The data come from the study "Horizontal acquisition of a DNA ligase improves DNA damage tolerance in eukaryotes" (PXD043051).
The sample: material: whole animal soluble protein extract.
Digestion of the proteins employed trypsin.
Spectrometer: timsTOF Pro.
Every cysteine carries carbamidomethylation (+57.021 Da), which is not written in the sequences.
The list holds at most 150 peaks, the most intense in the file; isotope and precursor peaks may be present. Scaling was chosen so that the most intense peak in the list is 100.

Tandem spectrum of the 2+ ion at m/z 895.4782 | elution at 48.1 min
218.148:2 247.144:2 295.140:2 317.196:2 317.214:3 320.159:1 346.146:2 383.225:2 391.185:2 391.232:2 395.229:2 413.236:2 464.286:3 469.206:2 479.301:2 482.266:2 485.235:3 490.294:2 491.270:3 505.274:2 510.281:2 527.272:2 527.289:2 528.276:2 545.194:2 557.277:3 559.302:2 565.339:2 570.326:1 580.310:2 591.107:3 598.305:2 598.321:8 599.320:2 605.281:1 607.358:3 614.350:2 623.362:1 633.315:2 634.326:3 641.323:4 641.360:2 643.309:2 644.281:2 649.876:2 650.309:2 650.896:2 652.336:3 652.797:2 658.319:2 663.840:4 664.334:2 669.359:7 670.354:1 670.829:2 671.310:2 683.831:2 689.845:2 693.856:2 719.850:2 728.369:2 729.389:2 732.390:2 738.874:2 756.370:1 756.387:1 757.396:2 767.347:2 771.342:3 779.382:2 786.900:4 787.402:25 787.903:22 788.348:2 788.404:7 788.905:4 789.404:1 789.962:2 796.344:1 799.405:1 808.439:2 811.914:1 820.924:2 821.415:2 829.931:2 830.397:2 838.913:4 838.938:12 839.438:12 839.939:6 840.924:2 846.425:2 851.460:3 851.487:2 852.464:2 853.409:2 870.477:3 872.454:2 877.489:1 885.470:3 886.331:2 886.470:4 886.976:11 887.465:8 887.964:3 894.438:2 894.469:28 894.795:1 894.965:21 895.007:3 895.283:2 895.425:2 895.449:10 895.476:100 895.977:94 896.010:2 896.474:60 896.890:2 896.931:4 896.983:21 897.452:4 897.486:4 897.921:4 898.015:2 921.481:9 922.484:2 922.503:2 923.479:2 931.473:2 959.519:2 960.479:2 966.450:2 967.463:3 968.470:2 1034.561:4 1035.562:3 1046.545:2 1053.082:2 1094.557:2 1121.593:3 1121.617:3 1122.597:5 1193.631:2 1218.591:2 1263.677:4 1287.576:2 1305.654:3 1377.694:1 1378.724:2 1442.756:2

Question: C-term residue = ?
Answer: Residue: lysine (K).

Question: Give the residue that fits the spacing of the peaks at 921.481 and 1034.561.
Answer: The step is 113.080; leucine or isoleucine (L/I) has residue mass 113.084 and matches it.

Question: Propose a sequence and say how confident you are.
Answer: LPTTNAASINAGNTFVAK
ID confidence: high, 99%

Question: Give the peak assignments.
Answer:
mz,ion
218.148,y2
317.214,y3
464.286,y4
565.339,y5
921.481,y9
1034.561,y10
1121.593,y11
1263.677,y13
1377.694,y14
838.938,y17(2+)
413.236,b4
527.289,b5
598.321,b6
669.359,b7
756.387,b8
829.931,y17-H2O(2+)
395.229,b4-H2O
580.310,b6-H2O
652.336,b7-NH3
851.460,b9-H2O
1094.557,b12-NH3
570.326,a6
641.360,a7
886.470,precursor-H2O(2+)
886.976,precursor-NH3(2+)
895.476,precursor(2+)
485.235,internal-PTTNA
599.320,b6 M+1
839.438,y17(2+) M+1
839.939,y17(2+) M+2
852.464,b9-H2O M+1
895.977,precursor(2+) M+1
896.474,precursor(2+) M+2
896.983,precursor(2+) M+3
922.484,y9 M+1
923.479,y9 M+2
1035.562,y10 M+1

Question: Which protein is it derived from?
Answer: Uncharacterized protein (EDS130_LOCUS3343, A0A813QRZ7, Adineta ricciae), residues 506 to 523 (not unique: other genes encoding it, 2).

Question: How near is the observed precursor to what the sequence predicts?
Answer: We calculate m/z 895.4758, so the error is +2.7 ppm.

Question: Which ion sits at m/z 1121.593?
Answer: mz=1121.593; ion=y11; description=the last 11 residues (SINAGNTFVAK), charge 1+

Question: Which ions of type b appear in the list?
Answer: b4, b5, b6, b7 and b8.